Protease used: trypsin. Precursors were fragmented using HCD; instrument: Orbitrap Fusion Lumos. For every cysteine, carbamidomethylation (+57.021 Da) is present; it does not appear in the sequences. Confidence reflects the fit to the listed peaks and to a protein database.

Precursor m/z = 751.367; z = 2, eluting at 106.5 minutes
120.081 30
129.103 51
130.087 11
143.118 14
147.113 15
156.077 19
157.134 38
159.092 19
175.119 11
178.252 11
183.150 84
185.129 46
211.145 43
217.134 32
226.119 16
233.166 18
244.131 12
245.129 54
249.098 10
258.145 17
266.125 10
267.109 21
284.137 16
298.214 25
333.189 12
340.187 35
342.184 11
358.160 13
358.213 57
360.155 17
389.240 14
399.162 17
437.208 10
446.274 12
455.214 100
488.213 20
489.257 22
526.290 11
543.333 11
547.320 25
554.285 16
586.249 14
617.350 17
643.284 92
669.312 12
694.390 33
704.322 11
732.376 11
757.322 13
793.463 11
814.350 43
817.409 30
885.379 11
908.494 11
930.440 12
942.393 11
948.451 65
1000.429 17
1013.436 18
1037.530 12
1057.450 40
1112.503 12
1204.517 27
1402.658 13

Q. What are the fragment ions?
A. y1 156.077, y2 284.137, y3 399.162, y5 643.284, y6 757.322, y7 814.350, y8 1000.429, y9 1057.450, y10 1204.517, b2 185.129, b3 298.214, y2-18 266.125, y2-17 267.109, a2 157.134, int. PFD 360.155, int. PFDQ 488.213, Imm-F 120.081, Imm-W 159.092

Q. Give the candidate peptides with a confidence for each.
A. ALIFGWGNPFDQH [near certain]